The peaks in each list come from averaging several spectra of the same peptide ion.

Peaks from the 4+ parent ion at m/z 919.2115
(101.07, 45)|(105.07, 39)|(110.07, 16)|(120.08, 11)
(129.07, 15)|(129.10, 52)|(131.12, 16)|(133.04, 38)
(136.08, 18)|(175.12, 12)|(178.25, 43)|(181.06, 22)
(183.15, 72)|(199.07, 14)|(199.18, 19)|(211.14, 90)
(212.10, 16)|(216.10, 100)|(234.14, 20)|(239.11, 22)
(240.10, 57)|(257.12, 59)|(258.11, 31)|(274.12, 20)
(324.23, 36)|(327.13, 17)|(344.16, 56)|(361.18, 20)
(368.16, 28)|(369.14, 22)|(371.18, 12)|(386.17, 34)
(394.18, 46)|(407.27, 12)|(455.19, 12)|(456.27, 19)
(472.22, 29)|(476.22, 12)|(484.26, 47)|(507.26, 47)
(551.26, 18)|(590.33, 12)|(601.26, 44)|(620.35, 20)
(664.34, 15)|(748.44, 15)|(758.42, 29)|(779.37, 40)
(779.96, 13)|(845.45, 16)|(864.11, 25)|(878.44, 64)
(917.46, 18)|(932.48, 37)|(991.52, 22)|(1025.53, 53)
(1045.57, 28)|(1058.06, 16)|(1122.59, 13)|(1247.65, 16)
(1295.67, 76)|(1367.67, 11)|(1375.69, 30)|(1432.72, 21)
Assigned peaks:
y2: 234.14
y3: 394.18
y4: 507.26
y5: 620.35
y6: 748.44
y17++: 1058.06
y21++: 1295.67
y21+++: 864.11
y22+++: 917.46
b2: 216.10
b3: 344.16
b4: 472.22
b5: 601.26
y1-H2O: 129.10
b2-NH3: 199.07
b3-NH3: 327.13
b4-NH3: 455.19
int(PLL): 324.23
int(QQE-H2O): 368.16
int(LC[Carbamidomethyl]P): 371.18
int(QQE): 386.17
int(PSYQ): 476.22
int(PLLC[Carbamidomethyl]): 484.26
imm Q: 101.07
imm F: 120.08
imm C(cam): 133.04
imm Y: 136.08
Peptide candidates:
* SQQQEPLLC[Carbamidomethyl]PSYQSYFKTIEELQQKILC[Carbamidomethyl]SK [0.90]
Mods: carbamidomethylation on C9 and carbamidomethylation on C28 | Calculated mass: 3672.8168 Da | Share of listed intensity explained: 46% | Order not shown by the fragments: S1-Q2, P6-L8, P10-Q13, S14-Q24, S29-K30

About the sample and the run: Sample organism: Homo sapiens. The data were collected using HCD fragmentation.